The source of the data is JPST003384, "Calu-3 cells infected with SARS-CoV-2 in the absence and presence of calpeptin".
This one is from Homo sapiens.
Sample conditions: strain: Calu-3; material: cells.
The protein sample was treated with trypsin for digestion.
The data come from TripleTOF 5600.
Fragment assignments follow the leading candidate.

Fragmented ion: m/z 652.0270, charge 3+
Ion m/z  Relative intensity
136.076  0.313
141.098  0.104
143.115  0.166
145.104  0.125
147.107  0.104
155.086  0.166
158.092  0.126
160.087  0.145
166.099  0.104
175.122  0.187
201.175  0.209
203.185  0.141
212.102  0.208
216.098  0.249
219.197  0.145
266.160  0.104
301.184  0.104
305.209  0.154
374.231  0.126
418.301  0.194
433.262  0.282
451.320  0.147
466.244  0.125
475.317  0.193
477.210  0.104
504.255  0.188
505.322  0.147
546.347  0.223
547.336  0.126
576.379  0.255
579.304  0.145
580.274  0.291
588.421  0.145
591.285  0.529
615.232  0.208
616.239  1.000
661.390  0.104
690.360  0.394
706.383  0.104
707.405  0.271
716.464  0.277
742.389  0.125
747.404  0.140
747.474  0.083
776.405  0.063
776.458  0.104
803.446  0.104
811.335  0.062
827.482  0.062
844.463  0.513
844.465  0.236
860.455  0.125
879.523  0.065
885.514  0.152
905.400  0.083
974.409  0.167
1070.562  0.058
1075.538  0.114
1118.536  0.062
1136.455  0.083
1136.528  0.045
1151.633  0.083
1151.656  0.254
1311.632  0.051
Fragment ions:
175.122 y1+ +R
504.255 y5+
591.285 y6+ +S
690.360 y7+ +V
803.446 y8+ +L
860.455 y9+ +G
1075.538 y11+ +SQ
418.301 b1+ +(+304.21)-L
475.317 b2+ +G
716.464 b4+ +LQ
879.523 b5+ +Y
1151.633 b8+ +SQG
158.092 y1-NH3+
136.076 imm Y
Best hit: (+304.21)-LGLQYSQGLVSGSNAR - 99%
Theoretical neutral mass: 1953.0586 Da; Error: +0.3 ppm; Protein match: Translation initiation factor eIF2B subunit delta (EIF2B4, Q9UI10); Location: 210-225; Precursor neutral mass: 1953.059 Da; Residues the ladder does not order: L3-Q4, S6-Q7, G12-A15